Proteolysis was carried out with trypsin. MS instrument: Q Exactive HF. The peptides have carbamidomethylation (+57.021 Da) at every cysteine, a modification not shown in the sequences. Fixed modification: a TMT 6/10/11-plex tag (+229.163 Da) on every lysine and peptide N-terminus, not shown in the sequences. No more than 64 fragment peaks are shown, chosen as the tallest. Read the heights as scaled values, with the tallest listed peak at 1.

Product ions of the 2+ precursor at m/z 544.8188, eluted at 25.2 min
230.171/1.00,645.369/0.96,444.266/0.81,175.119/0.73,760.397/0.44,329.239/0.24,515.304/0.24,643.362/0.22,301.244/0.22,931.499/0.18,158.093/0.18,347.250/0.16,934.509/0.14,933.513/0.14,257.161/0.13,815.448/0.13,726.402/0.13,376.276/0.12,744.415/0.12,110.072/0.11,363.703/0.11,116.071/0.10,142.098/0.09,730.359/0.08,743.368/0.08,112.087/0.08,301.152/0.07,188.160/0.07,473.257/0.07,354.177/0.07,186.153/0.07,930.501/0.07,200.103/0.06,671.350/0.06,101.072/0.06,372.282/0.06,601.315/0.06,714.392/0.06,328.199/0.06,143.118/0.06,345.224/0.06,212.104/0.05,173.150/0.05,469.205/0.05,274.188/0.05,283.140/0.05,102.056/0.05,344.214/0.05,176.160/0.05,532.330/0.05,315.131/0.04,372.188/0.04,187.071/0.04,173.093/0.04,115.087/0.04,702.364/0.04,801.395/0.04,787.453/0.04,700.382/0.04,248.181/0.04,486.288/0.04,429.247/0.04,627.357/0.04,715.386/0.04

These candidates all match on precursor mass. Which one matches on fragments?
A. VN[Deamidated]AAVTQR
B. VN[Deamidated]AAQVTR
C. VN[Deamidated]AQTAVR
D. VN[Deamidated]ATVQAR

VN[Deamidated]AQTAVR, option C.

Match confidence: 0.99
Peaks accounted for: {"101.072": "imm. Q", "112.087": "imm. R-NH3", "158.093": "y1-NH3", "173.093": "int TA", "175.119": "y1", "187.071": "int N[Deamidated]A", "200.103": "int AQ", "230.171": "intact tag", "257.161": "y2-NH3", "274.188": "y2", "283.140": "int AQT-H2O", "301.152": "int AQT", "301.244": "a1", "315.131": "int N[Deamidated]AQ", "328.199": "y3-NH3", "329.239": "b1", "345.224": "y3", "372.188": "y7-NH3²⁺", "429.247": "y4-NH3", "444.266": "b2", "515.304": "b3", "627.357": "y6-H2O", "643.362": "b4", "645.369": "y6", "726.402": "b5-H2O", "743.368": "y7-NH3", "744.415": "b5", "760.397": "y7", "787.453": "a6", "815.448": "b6"}